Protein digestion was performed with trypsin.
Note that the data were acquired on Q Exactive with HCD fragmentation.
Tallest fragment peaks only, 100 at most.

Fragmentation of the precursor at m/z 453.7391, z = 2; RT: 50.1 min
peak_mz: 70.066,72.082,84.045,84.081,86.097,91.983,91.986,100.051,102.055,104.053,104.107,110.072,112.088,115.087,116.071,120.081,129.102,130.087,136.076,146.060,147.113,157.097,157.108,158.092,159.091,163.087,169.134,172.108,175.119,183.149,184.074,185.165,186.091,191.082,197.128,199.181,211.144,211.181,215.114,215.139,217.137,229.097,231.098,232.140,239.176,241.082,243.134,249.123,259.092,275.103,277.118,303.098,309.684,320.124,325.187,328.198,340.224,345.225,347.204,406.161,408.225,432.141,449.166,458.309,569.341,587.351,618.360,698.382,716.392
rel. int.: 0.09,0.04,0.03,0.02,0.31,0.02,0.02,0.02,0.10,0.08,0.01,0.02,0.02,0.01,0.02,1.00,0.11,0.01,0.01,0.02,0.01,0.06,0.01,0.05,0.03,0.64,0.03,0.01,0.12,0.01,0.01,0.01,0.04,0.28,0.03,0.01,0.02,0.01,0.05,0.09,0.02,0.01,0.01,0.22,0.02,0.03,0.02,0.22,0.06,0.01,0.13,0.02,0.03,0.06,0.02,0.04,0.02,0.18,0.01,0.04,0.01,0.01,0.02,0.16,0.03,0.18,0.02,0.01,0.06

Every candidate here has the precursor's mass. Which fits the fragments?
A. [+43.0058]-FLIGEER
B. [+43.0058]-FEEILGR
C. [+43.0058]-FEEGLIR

B = [+43.0058]-FEEILGR.

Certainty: 0.85
Interpreted peaks: y1 = 175.119; y2 = 232.140; y3 = 345.225; y4 = 458.309; y5 = 587.351; y6 = 716.392; b1 = 191.082; b2 = 320.124; b3 = 449.166; y1-H2O = 157.108; y1-NH3 = 158.092; y2-NH3 = 215.114; y3-NH3 = 328.198; y5-H2O = 569.341; y6-H2O = 698.382; a1 = 163.087; int. EI-CO = 215.139; int. EE-CO = 231.098; int. EE-H2O = 241.082; int. EI = 243.134; int. EE = 259.092; immonium E-H2O = 84.045; immonium L/I = 86.097; immonium E = 102.055; immonium R-NH3 = 112.088; immonium F = 120.081